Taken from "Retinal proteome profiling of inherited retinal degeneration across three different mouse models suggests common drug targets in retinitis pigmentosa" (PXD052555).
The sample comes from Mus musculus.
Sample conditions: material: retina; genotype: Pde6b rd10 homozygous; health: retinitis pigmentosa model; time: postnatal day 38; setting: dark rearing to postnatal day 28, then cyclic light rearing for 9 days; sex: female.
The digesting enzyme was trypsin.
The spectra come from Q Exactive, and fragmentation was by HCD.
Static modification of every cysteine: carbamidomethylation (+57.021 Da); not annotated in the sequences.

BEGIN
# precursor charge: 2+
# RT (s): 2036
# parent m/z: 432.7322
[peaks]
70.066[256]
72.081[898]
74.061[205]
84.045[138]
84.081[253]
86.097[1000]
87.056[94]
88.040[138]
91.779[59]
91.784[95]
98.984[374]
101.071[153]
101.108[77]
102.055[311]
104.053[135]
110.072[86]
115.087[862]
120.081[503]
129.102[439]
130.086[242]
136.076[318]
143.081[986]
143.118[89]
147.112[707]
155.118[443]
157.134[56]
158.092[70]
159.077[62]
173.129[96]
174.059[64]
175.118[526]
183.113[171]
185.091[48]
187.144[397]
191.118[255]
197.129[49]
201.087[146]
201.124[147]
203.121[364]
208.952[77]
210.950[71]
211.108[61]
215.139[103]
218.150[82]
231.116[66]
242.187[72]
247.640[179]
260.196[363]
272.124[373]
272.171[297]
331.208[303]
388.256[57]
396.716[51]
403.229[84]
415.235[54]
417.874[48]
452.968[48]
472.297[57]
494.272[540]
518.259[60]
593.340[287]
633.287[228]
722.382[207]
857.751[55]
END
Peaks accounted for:
* 175.118 = y1
* 331.208 = y3
* 494.272 = y4
* 247.640 = y4^2
* 593.340 = y5
* 722.382 = y6
* 143.081 = b2
* 272.124 = b3
* 158.092 = y1-17
* 115.087 = a2
* 72.081 = imm V
* 84.045 = imm E-18
* 102.055 = imm E
* 136.076 = imm Y
Peptide: AAEVYGVR - near certain, 99%
Mods: none
Chemical formula: C38H61N11O12
Theoretical neutral mass: 863.4501 Da
Precursor mass error: -0.3 ppm
Cleavages seen: 5 of 7
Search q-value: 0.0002
Precursor neutral mass: 863.450 Da
Residues whose order the peaks leave open: G6-V7